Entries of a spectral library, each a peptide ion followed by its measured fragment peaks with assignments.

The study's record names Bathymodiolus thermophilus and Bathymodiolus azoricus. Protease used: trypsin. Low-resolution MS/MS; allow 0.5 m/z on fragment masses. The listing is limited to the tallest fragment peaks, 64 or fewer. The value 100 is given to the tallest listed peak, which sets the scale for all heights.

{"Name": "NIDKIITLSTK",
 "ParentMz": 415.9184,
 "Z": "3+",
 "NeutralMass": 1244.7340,
 "data": [[510.00, 100, "y9(2+)"], [404.74, 25], [549.41, 20, "y5"], [404.06, 19], [407.47, 16], [200.11, 14, "a2"], [500.95, 13, "y9-H2O(2+)"], [335.17, 13, "y3"], [406.21, 11], [399.50, 10], [228.10, 10, "b2"], [406.81, 9], [515.01, 8], [584.49, 8, "b5"], [409.09, 8], [395.74, 6], [448.50, 6], [396.71, 6], [516.21, 6], [390.41, 5], [349.27, 5], [275.38, 5, "y5(2+)"], [398.49, 5], [400.82, 5], [401.67, 4], [566.45, 4], [331.98, 4], [491.50, 4], [514.36, 4], [567.16, 4], [397.75, 3], [662.41, 3, "y6"], [571.42, 3], [697.52, 3, "b6"], [387.34, 3], [389.53, 3], [394.00, 3], [355.37, 3], [548.76, 3], [570.49, 3], [529.77, 3], [573.76, 2], [550.32, 2], [326.93, 2], [476.86, 2], [447.55, 2], [506.84, 2], [564.53, 2], [456.22, 2], [336.09, 2], [470.48, 2], [643.55, 2], [385.18, 2], [187.18, 2], [343.56, 2], [642.30, 2], [394.70, 2], [585.44, 2, "b5 M+1"], [215.20, 2], [384.22, 2], [572.45, 2], [402.75, 2], [502.06, 2], [386.03, 2]]}
How sure: high

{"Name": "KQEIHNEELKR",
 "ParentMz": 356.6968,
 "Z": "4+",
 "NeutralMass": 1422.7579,
 "data": [[347.11, 100, "y8(3+)"], [208.80, 73, "y3(2+)"], [496.44, 67], [426.93, 49], [348.29, 42], [505.03, 31, "b8(2+)"], [431.97, 15], [394.78, 14, "y6(2+)"], [268.04, 11], [369.25, 11, "b3-NH3"], [432.94, 10], [350.03, 10], [303.39, 10, "y2"], [386.31, 10, "b3"], [309.37, 9, "y7(3+)"], [339.24, 8], [463.30, 8, "y7(2+)"], [338.27, 8], [296.18, 7], [341.31, 7], [345.12, 7], [310.36, 7], [175.14, 7, "y1"], [395.39, 7], [482.26, 7], [269.12, 6], [129.15, 6], [264.23, 6], [384.07, 6], [267.16, 5], [487.83, 4], [564.44, 4], [367.40, 4], [495.36, 4], [340.09, 4], [318.71, 4], [419.24, 3], [464.10, 3], [368.33, 3], [421.18, 3], [350.74, 3], [346.50, 3], [417.70, 3], [199.88, 3], [436.32, 3], [487.20, 3], [313.41, 3], [285.27, 2], [335.87, 2], [483.08, 2], [286.23, 2], [468.50, 2], [257.24, 2, "b2"], [321.38, 2], [520.07, 2], [342.35, 2], [242.39, 2], [343.79, 2], [562.10, 2], [249.55, 2], [460.40, 2], [265.30, 2], [441.06, 2], [304.49, 2]]}
How sure: high

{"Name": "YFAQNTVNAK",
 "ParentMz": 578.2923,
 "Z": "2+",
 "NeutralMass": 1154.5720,
 "data": [[845.47, 100, "y8"], [561.46, 50], [570.05, 35], [569.35, 34, "parent-H2O(2+)"], [283.20, 33, "a2"], [560.74, 30], [568.72, 27], [311.16, 26, "b2"], [646.42, 24, "y6"], [774.43, 22, "y7"], [849.45, 16], [962.47, 15], [846.51, 15, "y8 M+1"], [736.53, 12], [782.42, 10], [532.36, 9, "y5"], [431.27, 9, "y4"], [332.31, 9, "y3"], [565.95, 9], [828.47, 8, "y8-NH3"], [559.58, 8], [382.14, 8, "b3"], [308.28, 7], [522.36, 7], [635.31, 7], [510.18, 7, "b4"], [550.90, 6], [547.96, 6], [757.50, 6, "y7-NH3"], [423.32, 5, "y8(2+)"], [555.63, 5], [470.09, 5], [514.83, 5], [992.56, 5], [807.38, 5, "b7-NH3"], [1010.58, 5], [195.14, 5], [1009.43, 4, "b9"], [513.69, 4], [496.98, 4], [725.19, 4], [556.77, 4], [552.61, 4], [733.14, 4], [806.46, 4, "b7-H2O"], [624.13, 3], [538.33, 3], [708.43, 3], [970.54, 3], [548.76, 3], [243.25, 3], [566.98, 3], [632.38, 3], [238.23, 3], [698.93, 3], [284.07, 3], [519.25, 3], [693.31, 3], [414.51, 3], [558.18, 3], [775.54, 3, "y7 M+1"], [469.11, 3], [492.18, 3, "b4-H2O"], [824.42, 3, "b7"]]}
How sure: high

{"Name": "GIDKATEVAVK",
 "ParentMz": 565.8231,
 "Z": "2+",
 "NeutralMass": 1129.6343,
 "data": [[557.08, 100, "parent-H2O(2+)"], [717.35, 95, "y7"], [556.11, 71], [548.44, 55], [480.89, 53, "y9(2+)"], [423.55, 42, "y8(2+)"], [547.49, 41], [888.40, 39], [646.38, 38, "y6"], [984.46, 37, "b10"], [814.41, 34, "b8"], [715.37, 26, "b7"], [416.42, 25, "y4"], [885.48, 25, "b9"], [485.29, 24, "b5"], [960.44, 22, "y9"], [718.42, 20, "y7 M+1"], [450.33, 18], [226.33, 15], [461.39, 14], [451.44, 14], [537.26, 14], [545.38, 14, "y5"], [702.37, 13], [845.62, 13, "y8"], [549.38, 13], [542.69, 12], [985.53, 12, "b10 M+1"], [467.37, 11, "b5-H2O"], [244.25, 11], [414.59, 11], [501.26, 11], [546.60, 11], [961.54, 11, "y9 M+1"], [631.38, 10], [243.28, 10, "b5(2+)"], [481.65, 10], [543.48, 10], [533.75, 10], [886.51, 10, "b9 M+1"], [472.50, 10], [538.32, 9], [815.45, 9, "b8 M+1"], [647.40, 9, "y6 M+1"], [429.37, 8], [554.45, 8], [697.35, 8, "b7-H2O"], [670.14, 8], [317.30, 8, "y3"], [699.41, 8, "y7-H2O"], [530.29, 8], [502.63, 8], [553.75, 8], [544.26, 8], [889.62, 7], [594.14, 7], [215.16, 7], [536.01, 7], [471.78, 7, "y9-H2O(2+)"], [552.78, 7], [589.58, 7], [443.17, 7], [551.34, 7], [698.45, 6]]}
How sure: high

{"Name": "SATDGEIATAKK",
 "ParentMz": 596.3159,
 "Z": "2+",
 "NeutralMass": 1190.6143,
 "data": [[587.62, 100, "parent-H2O(2+)"], [578.14, 74], [517.56, 69, "y10(2+)"], [817.45, 33, "y8"], [586.83, 30], [579.12, 19], [574.60, 16], [518.46, 13], [631.46, 13, "y6"], [932.51, 12, "y9"], [583.70, 11], [553.27, 11, "y11(2+)"], [508.39, 11, "y10-H2O(2+)"], [818.58, 11, "y8 M+1"], [577.42, 10], [499.82, 9], [466.97, 9, "y9(2+)"], [569.85, 9], [561.05, 8, "b6"], [509.02, 8], [565.50, 7], [447.38, 7, "y4"], [543.22, 6, "b6-H2O"], [409.59, 6], [568.95, 6], [899.47, 6, "b10-H2O"], [584.99, 6], [548.04, 6], [1033.57, 5, "y10"], [564.07, 5], [538.82, 5], [564.82, 5], [519.61, 5], [559.87, 5], [573.43, 5], [375.25, 4, "b4"], [1034.47, 4, "y10 M+1"], [357.20, 4, "b4-H2O"], [567.48, 4], [563.20, 4], [566.34, 4], [656.18, 4], [469.02, 4], [586.03, 4], [632.37, 4, "y6 M+1"], [580.34, 4], [933.61, 4, "y9 M+1"], [536.88, 4], [575.67, 4], [576.61, 4], [550.72, 4], [1063.62, 4], [760.34, 3], [421.42, 3], [588.75, 3], [799.43, 3, "y8-H2O"], [551.58, 3], [552.61, 3], [489.40, 3], [516.49, 3], [917.47, 3, "b10"], [546.81, 3], [727.27, 3, "b8-H2O"], [514.26, 3]]}
How sure: high